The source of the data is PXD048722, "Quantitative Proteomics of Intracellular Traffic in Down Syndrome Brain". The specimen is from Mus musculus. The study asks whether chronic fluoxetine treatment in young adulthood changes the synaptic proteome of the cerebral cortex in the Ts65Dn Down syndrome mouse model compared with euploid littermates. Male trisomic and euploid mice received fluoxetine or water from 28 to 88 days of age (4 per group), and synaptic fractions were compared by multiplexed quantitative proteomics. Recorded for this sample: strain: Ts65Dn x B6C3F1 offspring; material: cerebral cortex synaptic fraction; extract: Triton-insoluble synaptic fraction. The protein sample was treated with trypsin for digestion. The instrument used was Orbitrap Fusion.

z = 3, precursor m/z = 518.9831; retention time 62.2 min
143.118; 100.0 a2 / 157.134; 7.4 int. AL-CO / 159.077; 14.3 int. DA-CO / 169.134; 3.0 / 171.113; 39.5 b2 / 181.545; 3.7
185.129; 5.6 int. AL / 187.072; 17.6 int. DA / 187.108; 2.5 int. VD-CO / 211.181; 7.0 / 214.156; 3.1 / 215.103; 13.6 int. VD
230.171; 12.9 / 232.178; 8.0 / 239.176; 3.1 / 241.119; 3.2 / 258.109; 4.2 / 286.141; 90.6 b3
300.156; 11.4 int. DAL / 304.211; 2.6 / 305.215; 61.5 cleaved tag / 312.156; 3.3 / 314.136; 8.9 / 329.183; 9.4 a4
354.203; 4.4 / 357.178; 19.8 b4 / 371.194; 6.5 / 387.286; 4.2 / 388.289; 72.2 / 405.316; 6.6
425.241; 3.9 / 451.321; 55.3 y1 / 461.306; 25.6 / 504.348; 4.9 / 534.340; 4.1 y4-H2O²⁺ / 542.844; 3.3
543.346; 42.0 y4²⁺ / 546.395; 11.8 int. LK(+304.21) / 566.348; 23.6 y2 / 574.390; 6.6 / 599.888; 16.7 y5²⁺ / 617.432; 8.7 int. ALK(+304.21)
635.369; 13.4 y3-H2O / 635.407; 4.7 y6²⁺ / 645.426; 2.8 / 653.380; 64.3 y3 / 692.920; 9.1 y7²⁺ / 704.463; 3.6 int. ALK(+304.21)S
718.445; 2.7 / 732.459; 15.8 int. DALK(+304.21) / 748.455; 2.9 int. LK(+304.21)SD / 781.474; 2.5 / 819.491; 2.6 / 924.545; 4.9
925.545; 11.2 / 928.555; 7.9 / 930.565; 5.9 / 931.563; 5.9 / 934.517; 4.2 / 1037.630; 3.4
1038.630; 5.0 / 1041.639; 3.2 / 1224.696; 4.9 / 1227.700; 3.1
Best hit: AVDALK(+304.21)SDK(+304.21)
Estimated confidence: very strong, 99%
Could also be: none
Molecular formula: C56[13C]14H121N13[15N]4O21
Theoretical neutral mass: 1553.9274 Da
Matched intensity: 71%
Backbone bonds with an ion: 7 of 8
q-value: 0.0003
Protein match: Methylglutaconyl-CoA hydratase, mitochondrial (Auh, Q9JLZ3)
Protein positions: 89-97
Organism: Mus musculus
Measured neutral mass: 1553.927 Da
Stretches of unproven order: A1-V2